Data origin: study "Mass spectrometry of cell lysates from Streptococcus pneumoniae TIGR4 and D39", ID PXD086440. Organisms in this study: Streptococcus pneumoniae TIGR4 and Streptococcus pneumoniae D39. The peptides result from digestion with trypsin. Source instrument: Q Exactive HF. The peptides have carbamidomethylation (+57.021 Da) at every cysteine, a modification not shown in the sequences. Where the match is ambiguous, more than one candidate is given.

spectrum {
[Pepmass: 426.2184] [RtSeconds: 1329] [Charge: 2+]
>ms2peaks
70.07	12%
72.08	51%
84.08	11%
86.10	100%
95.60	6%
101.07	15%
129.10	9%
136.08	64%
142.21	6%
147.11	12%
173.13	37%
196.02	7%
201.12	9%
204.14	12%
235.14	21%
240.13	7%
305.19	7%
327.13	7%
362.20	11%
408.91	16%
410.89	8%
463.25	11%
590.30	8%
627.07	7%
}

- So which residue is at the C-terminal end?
  K, that is, lysine.

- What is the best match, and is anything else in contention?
  1. LSGMTGTGK (confidence 90%)
2. ISGMTGTGK (confidence 10%)
Leucine and isoleucine cannot be told apart here.

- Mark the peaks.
  86.10 → imm L/I
173.13 → a2
204.14 → y2
147.11 → y1
463.25 → y5
84.08 → imm K-NH3
362.20 → y4
129.10 → y1-H2O
201.12 → b2
305.19 → y3
240.13 → b3-H2O

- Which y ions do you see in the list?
  y1, y2, y3, y4 and y5.

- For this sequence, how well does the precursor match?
  Calculated m/z 426.2182 implies an error of +0.5 ppm.